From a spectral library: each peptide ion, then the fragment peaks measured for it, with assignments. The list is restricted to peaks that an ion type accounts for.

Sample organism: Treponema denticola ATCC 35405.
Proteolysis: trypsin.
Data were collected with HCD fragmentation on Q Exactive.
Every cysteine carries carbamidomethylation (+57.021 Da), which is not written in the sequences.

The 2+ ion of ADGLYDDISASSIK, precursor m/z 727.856
129.102	50.73 (y1-H2O)
130.087	11.88 (y1-NH3)
136.076	65.53 (Y immonium)
143.118	35.94 (internal GL-CO)
147.113	22.62 (y1)
159.077	16.67 (a2)
171.113	15.45 (internal GL)
173.056	4.46 (internal DG)
173.129	5.88 (internal IS-CO)
183.113	3.24 (internal IS-H2O)
187.072	49.37 (b2)
201.124	10.53 (internal IS)
226.083	5.02 (b3-H2O)
228.098	4.05 (internal SAS-H2O)
229.118	3.11 (internal DI)
244.093	100.00 (b3)
246.109	4.06 (internal SAS)
251.103	5.99 (internal YD-CO)
260.197	10.73 (y2)
279.098	7.04 (internal YD)
286.140	11.20 (internal DGL)
298.142	4.06 (internal DIS-H2O)
316.150	3.00 (internal DIS)
329.182	32.57 (a4)
333.140	3.22 (internal SASS)
339.166	3.18 (b4-H2O)
344.145	4.30 (internal DDI)
347.230	18.96 (y3)
357.178	6.63 (b4)
394.125	23.40 (internal YDD)
416.253	3.45 (y4-H2O)
431.179	4.24 (internal DDIS)
434.262	25.44 (y4)
505.299	14.97 (y5)
507.214	3.61 (internal LYDD)
592.332	33.13 (y6)
705.416	15.11 (y7)
820.443	18.64 (y8)
917.456	4.09 (y9-H2O)
935.470	32.25 (y9)
1080.526	2.91 (y10-H2O)
1098.535	33.64 (y10)
Match confidence: 0.99

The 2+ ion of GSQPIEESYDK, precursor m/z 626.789
127.050	58.98 (b2-H2O)
129.102	86.52 (y1-H2O)
130.086	31.42 (y1-NH3)
136.076	44.82 (Y immonium)
145.061	20.47 (b2)
147.113	53.81 (y1)
183.149	95.02 (internal PI-CO)
198.087	28.59 (internal SQ-H2O)
199.072	3.75 (internal ES-H2O)
211.144	40.55 (internal PI)
215.139	7.69 (internal IE-CO)
216.098	9.77 (internal SQ)
217.082	3.99 (internal ES)
223.108	10.17 (internal SY-CO)
226.120	14.17 (internal QP)
231.098	3.69 (internal EE-CO)
241.082	9.61 (internal EE-H2O)
243.134	15.70 (internal IE)
244.130	8.79 (y2-H2O)
251.103	8.46 (internal SY)
255.109	31.30 (b3-H2O)
259.093	11.85 (internal EE)
262.140	48.44 (y2)
273.120	7.75 (b3)
279.098	7.20 (internal YD)
328.115	18.19 (internal EES-H2O)
340.188	43.38 (internal PIE)
346.125	11.33 (internal EES)
366.131	13.09 (internal SYD)
425.203	29.35 (y3)
469.231	26.37 (internal PIEE)
490.732	13.65 (y8^2+)
494.227	3.54 (y4-H2O)
495.172	3.22 (internal ESYD)
512.236	65.48 (y4)
545.756	19.87 (y9-H2O^2+)
556.265	19.51 (internal PIEES)
623.268	14.38 (y5-H2O)
641.278	39.06 (y5)
719.324	3.45 (internal PIEESY)
752.312	21.25 (y6-H2O)
770.319	60.35 (y6)
883.406	29.13 (y7)
962.444	9.33 (y8-H2O)
980.458	100.00 (y8)
1091.481	3.84 (y9-NH3)
Match confidence: 0.99

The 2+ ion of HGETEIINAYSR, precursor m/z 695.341
136.076	26.61 (Y immonium)
158.092	9.23 (y1-NH3)
167.093	20.39 (a2)
175.119	35.40 (y1)
186.088	4.80 (internal NA)
187.072	4.49 (internal GE)
195.088	86.57 (b2)
199.180	15.60 (internal II-CO)
203.103	1.75 (internal ET-CO)
213.087	3.30 (internal ET-H2O)
223.108	1.71 (internal YS-CO)
227.176	4.78 (internal II)
228.136	4.32 (internal IN)
231.098	7.33 (internal ET)
245.124	7.32 (y2-NH3)
251.103	3.75 (internal YS)
262.152	6.11 (y2)
296.134	1.69 (a3)
299.171	7.16 (internal INA)
306.120	38.77 (b3-H2O)
324.130	19.31 (b3)
344.182	3.33 (internal TEI)
349.151	3.66 (internal NAY)
407.168	7.72 (b4-H2O)
408.187	6.56 (y3-NH3)
417.162	4.42 (internal GETE)
496.253	8.78 (y4)
526.229	3.73 (a5)
536.209	7.40 (b5-H2O)
554.220	14.77 (b5)
593.272	6.59 (y5-NH3)
610.294	17.48 (y5)
639.307	5.63 (a6)
667.310	18.01 (b6)
686.337	11.25 (precursor-H2O^2+)
706.355	2.80 (y6-NH3)
723.379	26.54 (y6)
780.391	5.50 (b7)
836.464	29.10 (y7)
965.502	21.61 (y8)
1048.544	4.08 (y9-H2O)
1066.553	41.89 (y9)
1177.581	6.38 (y10-H2O)
1195.598	29.17 (y10)
1234.604	8.36 (y11-H2O)
1252.617	100.00 (y11)
Match confidence: 0.99